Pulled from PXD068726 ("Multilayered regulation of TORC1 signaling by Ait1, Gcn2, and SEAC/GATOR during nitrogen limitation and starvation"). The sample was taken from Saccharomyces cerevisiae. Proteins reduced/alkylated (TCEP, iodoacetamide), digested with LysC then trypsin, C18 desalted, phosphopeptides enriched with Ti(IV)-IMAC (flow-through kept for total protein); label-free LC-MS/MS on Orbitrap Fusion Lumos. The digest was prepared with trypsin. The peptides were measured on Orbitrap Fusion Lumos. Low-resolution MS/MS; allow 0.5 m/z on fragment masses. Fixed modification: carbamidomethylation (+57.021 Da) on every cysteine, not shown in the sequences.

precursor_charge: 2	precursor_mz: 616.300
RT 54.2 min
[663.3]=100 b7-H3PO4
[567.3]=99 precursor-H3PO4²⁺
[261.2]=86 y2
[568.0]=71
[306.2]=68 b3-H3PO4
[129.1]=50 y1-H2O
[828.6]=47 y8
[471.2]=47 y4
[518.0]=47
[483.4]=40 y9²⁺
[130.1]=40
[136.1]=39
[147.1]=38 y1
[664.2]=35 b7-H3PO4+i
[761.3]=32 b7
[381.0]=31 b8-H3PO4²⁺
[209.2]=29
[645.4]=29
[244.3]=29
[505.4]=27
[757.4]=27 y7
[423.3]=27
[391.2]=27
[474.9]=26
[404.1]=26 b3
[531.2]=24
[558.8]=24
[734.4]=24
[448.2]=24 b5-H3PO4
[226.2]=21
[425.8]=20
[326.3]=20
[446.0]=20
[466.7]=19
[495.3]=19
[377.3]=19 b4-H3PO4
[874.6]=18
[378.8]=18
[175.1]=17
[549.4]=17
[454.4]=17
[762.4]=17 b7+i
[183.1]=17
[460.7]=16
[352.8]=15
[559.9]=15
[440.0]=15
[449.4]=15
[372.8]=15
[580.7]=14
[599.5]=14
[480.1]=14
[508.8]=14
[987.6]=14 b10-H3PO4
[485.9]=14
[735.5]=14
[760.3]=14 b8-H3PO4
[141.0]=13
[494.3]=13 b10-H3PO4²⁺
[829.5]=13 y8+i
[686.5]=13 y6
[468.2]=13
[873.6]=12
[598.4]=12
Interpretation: S(ph)VHAATNPINK
Match confidence: 99%
Mods: phosphorylation on S1
Elemental formula: C49H83N16O19P
Backbone bonds with an ion: 7 of 10
Source protein: Multifunctional tryptophan biosynthesis protein (TRP3, P00937)
Residues: 2-12
Neutral mass: 1230.585 Da
Order not shown by the fragments: S1-V2, T6-N7, P8-I9